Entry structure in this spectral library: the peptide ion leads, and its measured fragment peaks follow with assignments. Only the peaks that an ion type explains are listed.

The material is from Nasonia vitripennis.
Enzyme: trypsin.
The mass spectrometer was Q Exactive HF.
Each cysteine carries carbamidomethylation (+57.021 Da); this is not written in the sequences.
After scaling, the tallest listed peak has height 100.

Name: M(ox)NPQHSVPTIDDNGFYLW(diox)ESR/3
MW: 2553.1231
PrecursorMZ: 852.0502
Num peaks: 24
199.108 9 int PT
262.084 11 b2
262.151 21 y2
331.138 9 a3
347.140 10 b6-18^2+
391.192 6 y3
427.216 12 int PTID
542.245 10 int PTIDD
609.261 40 y4
693.278 8 b6-18
711.289 22 b6
722.347 64 y5
782.357 10 a7
792.344 45 b7-18
810.352 83 b7
872.892 21 y14^2+
885.405 100 y6
990.432 11 b9-18
1008.461 22 b9
1032.480 35 y7
1089.503 51 y8
1203.530 22 y9
1416.589 9 y11-17
1433.595 37 y11
ID confidence: very likely

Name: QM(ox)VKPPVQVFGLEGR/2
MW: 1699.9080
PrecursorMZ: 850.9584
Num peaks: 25
120.081 21 immonium F
175.119 7 y1
212.103 5 b2-64
228.170 11 int VK
232.139 6 y2
258.087 6 b2-18
259.074 12 b2-17
276.101 17 b2
311.170 8 b3-64
325.187 4 int PVQ
357.158 7 b3-18
358.146 4 b3-17
375.169 7 b3
485.253 11 b4-18
599.832 21 y11^2+
663.880 5 y12^2+
777.418 4 y7
818.960 9 prec-64^2+
819.464 12 prec-64^2+ 13C
841.958 19 prec-18^2+
842.454 40 prec-17^2+
1101.605 11 y10
1198.656 100 y11
1326.752 7 y12
1425.811 5 y13
ID confidence: near certain

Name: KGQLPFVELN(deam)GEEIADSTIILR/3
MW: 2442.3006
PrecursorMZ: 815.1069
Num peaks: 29
175.119 16 y1
185.128 12 int IA
215.139 7 int TI
243.133 6 int EL
259.092 6 int EE
288.203 11 y2
302.097 6 int N(deam)GE
401.286 12 y3
427.266 22 b4
431.142 7 int N(deam)GEE
514.371 8 y4
615.426 9 y5
671.391 10 b6
702.452 30 y6
770.458 22 b7
817.477 58 y7
888.515 100 y8
899.499 33 b8
965.475 6 b18^2+
1001.605 32 y9
1012.585 21 b9
1127.609 8 b10
1130.640 27 y10
1184.631 8 b11
1313.676 11 b12
1316.694 7 y12
1424.709 6 b13-18
1431.740 10 y13
1442.718 24 b13
ID confidence: near certain

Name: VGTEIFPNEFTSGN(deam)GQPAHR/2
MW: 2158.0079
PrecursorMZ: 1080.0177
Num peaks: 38
175.119 11 y1
231.096 2 int TE
240.133 3 b3-18
243.132 2 int EI
258.142 2 b3
261.159 3 int IF
270.108 3 int GTE-18
288.117 7 int GTE
312.179 6 y2
341.142 3 int PNE
344.180 6 int TEI
359.190 2 a4
369.174 11 b4-18
387.189 12 b4
401.200 8 int GTEI
472.276 14 a5
480.267 21 y4
482.257 10 b5-18
500.271 10 b5
619.343 7 a6
629.325 12 b6-18
647.330 8 b6
665.347 56 y6
756.846 19 y14^2+
780.368 3 y7
830.377 15 y15^2+
837.387 7 y8
924.425 10 y9
1025.479 15 y10
1071.505 3 prec-17^2+
1172.543 15 y11
1301.577 3 y12
1415.623 8 y13
1494.656 7 b14
1495.651 9 y14-17
1512.681 100 y14
1642.718 3 y15-17
1659.749 28 y15
ID confidence: near certain

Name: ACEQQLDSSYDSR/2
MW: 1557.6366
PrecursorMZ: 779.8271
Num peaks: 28
133.043 5 immonium C(cam)
175.119 23 y1
204.080 18 a2
232.074 73 b2
240.098 22 int EQ-18
257.124 10 int QQ
258.108 11 int EQ
262.150 69 y2
290.080 11 int CE
361.117 28 b3
368.155 16 int EQQ-18
377.178 15 y3
386.166 4 int EQQ
418.139 15 int CEQ
489.172 18 b4
540.243 12 y4
546.200 4 int CEQQ
590.768 10 y10-18^2+
617.234 12 b5
627.271 22 y5
714.304 65 y6
829.329 100 y7
942.414 88 y8
1052.466 6 y9-18
1070.474 54 y9
1181.512 16 y10-17
1198.524 24 y10
1327.572 35 y11
ID confidence: near certain